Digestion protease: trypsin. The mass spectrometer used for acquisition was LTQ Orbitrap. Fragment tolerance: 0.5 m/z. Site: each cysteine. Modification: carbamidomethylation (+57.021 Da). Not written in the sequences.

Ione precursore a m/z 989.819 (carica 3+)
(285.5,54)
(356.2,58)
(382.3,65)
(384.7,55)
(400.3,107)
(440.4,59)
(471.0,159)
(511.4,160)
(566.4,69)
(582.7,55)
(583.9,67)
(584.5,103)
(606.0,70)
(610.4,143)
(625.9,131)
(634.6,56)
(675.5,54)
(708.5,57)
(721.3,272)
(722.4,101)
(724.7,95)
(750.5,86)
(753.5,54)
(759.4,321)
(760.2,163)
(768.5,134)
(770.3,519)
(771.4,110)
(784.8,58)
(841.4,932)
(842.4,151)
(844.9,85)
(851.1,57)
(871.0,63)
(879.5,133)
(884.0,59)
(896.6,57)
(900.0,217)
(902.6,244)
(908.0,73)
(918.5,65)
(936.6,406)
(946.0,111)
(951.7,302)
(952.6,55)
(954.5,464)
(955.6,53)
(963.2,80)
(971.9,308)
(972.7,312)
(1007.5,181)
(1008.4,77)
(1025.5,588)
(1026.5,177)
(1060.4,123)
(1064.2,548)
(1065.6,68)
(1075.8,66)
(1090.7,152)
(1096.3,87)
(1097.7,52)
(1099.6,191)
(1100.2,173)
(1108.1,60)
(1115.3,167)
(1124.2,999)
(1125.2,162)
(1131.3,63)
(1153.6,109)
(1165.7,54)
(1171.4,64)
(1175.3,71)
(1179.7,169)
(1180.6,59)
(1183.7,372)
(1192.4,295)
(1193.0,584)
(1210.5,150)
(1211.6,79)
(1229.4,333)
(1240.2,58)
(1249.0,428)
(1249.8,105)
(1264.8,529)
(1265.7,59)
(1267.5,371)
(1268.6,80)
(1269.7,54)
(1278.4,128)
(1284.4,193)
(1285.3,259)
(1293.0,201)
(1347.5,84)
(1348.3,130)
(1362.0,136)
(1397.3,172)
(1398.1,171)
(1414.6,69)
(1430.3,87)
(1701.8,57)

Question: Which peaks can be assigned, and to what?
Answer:
1124.2,y23++
841.4,y8+
1025.5,y10+
1193.0,y24++
1064.2,b21++
1264.8,b25++
770.3,y7+
954.5,y9+ or y20++
1249.0,y25++
936.6,b18++
1183.7,y24-H2O++
1267.5,y14+
1229.4,b24++
971.9,b19++
951.7,y28+++
721.3,b6+
902.6,y27+++
1293.0,b26++
1284.4,b26-H2O++ or y26++
1099.6,b22++
1007.5,b20++ or y10-H2O+
1026.5,y10+ 13C
1397.3,b28++
1179.7,b23++
471.0,b4+
1090.7,b22-H2O++
842.4,y8+ 13C
1210.5,y13+
610.4,y6+
1362.0,b27++
768.5,b14-H2O++
879.5,b16++
1060.4,b9+
771.4,y7+ 13C
1153.6,y12+
722.4,b6+ 13C
1268.6,y14+ 13C
1211.6,y13+ 13C
1414.6,y15+
1240.2,y25-H2O++

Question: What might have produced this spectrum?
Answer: DFHALHPIEAFSTSFGGGAALACVAGHAR
Est. probability: 0.99

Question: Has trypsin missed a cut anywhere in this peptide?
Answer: No missed sites.

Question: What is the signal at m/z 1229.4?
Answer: m/z 1229.4 = b24++; the first 24 residues (DFHALHPIEAFSTSFGGGAALACV), charge 2+.

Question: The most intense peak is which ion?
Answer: Peak m/z 1124.2 -> y23++: the last 23 residues (PIEAFSTSFGGGAALACVAGHAR), charge 2+.

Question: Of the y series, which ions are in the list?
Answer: y6, y7, y8, y10, y12, y13, y14, y15, y23, y24, y25, y27 and y28.